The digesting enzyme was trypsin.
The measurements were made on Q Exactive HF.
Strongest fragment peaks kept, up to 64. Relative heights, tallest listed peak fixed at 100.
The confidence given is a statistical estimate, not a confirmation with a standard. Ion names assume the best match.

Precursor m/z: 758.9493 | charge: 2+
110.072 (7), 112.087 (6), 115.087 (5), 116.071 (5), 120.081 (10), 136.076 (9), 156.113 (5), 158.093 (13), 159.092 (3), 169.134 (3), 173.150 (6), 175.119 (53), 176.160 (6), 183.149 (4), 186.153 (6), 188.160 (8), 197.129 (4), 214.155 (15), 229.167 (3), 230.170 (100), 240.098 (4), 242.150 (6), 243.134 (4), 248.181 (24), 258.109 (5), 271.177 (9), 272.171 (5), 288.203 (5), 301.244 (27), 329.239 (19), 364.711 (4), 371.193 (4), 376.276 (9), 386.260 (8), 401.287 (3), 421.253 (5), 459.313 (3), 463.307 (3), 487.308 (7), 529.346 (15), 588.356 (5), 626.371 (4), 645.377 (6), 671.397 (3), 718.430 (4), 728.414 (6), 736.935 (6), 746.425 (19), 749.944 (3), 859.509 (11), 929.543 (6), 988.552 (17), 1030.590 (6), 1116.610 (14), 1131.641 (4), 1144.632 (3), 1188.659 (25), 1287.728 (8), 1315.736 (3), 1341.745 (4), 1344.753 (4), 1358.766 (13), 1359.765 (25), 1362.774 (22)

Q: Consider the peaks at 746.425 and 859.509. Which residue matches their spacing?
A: Measured gap 113.084 versus residue mass 113.084: a match to leucine or isoleucine (L/I).

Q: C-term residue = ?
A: Arginine, written R.

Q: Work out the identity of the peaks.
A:
m/z 175.119: y(1)
m/z 288.203: y(2)
m/z 401.287: y(3)
m/z 529.346: y(4)
m/z 929.543: y(8)
m/z 1030.590: y(9)
m/z 1131.641: y(10)
m/z 1188.659: y(11)
m/z 329.239: b(1)
m/z 386.260: b(2)
m/z 487.308: b(3)
m/z 588.356: b(4)
m/z 645.377: b(5)
m/z 746.425: b(6)
m/z 859.509: b(7)
m/z 988.552: b(8)
m/z 1116.610: b(9)
m/z 158.093: y(1)-NH3
m/z 271.177: y(2)-NH3
m/z 728.414: b(6)-H2O
m/z 301.244: a(1)
m/z 459.313: a(3)
m/z 718.430: a(6)
m/z 749.944: precursor-H2O 2+
m/z 214.155: internal-QI-CO
m/z 240.098: internal-EQ-H2O
m/z 242.150: internal-QI
m/z 243.134: internal-LE
m/z 258.109: internal-EQ
m/z 371.193: internal-LEQ
m/z 112.087: imm(R-NH3)
m/z 230.170: cleaved tag

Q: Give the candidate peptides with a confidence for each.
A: {"[TMT6plex]-VGTTGTLEQILR": "99%"}

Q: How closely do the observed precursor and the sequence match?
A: Expected m/z 758.9484; deviation +1.1 ppm.

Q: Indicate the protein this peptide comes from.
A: IMP dehydrogenase related 2 (Synpcc7942_1831, Q31M58), residues 317 to 328; the same sequence is also encoded elsewhere (other genes: 1).